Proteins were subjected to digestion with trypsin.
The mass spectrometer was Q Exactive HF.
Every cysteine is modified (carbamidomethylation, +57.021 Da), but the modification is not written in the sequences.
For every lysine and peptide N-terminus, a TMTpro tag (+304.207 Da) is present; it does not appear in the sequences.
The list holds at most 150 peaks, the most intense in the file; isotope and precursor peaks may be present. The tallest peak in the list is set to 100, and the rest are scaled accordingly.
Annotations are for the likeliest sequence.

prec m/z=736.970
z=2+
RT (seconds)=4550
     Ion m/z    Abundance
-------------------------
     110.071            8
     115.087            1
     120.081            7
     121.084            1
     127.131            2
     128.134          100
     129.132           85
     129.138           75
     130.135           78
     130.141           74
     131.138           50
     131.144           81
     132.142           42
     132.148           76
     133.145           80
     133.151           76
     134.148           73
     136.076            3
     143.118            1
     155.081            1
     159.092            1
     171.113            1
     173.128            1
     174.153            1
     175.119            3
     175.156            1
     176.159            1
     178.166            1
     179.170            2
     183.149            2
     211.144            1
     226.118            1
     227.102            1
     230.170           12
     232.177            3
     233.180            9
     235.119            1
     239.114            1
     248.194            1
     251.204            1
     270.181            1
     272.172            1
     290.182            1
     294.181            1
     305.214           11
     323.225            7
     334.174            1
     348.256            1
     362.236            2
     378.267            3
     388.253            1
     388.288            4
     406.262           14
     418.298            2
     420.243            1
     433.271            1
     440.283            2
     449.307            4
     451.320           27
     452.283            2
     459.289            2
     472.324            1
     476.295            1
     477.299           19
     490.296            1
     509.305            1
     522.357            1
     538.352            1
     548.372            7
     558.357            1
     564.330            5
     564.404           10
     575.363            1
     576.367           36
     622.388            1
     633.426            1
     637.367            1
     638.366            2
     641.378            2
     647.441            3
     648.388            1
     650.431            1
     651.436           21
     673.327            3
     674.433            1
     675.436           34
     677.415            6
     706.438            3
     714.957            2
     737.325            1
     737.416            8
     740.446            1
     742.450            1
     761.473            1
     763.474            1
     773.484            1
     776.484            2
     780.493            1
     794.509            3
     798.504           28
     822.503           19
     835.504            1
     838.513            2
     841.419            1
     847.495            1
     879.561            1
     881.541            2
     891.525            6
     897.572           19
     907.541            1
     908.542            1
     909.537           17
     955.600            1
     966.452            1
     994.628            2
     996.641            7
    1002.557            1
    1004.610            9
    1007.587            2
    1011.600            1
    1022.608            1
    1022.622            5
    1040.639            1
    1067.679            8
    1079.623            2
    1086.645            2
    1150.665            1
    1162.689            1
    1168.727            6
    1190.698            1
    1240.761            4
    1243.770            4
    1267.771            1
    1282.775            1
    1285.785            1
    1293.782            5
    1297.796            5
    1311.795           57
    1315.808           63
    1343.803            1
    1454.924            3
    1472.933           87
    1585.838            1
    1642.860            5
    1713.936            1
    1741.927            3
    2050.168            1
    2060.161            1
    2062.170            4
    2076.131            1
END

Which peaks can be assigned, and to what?
451.320 (y1); 564.404 (y2); 651.436 (y3); 798.504 (y4); 897.572 (y5); 996.641 (y6); 1067.679 (y7); 406.262 (b1); 477.299 (b2); 576.367 (b3); 675.436 (b4); 822.503 (b5); 909.537 (b6); 1022.622 (b7); 633.426 (y3-H2O); 780.493 (y4-H2O); 879.561 (y5-H2O); 440.283 (y5-H2O++); 459.289 (b2-H2O); 558.357 (b3-H2O); 891.525 (b6-H2O); 1004.610 (b7-H2O); 378.267 (a1); 449.307 (a2); 548.372 (a3); 647.441 (a4); 794.509 (a5); 881.541 (a6); 994.628 (a7); 1472.933 (precursor); 143.118 (int(AV-CO)); 171.113 (int(AV)); 270.181 (int(AVV)); 334.174 (int(VFS)); 120.081 (imm F); 305.214 (whole tag); 127.131 (reporter ion); 128.134 (reporter ion); 129.132 (reporter ion); 129.138 (reporter ion); 130.135 (reporter ion); 130.141 (reporter ion); 131.138 (reporter ion); 131.144 (reporter ion); 132.142 (reporter ion); 132.148 (reporter ion); 133.145 (reporter ion); 133.151 (reporter ion); 134.148 (reporter ion); 121.084 (imm F iso1)

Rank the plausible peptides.
* TAVVFSLK (99%)

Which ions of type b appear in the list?
b1, b2, b3, b4, b5, b6 and b7.

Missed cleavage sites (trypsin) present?
None were missed.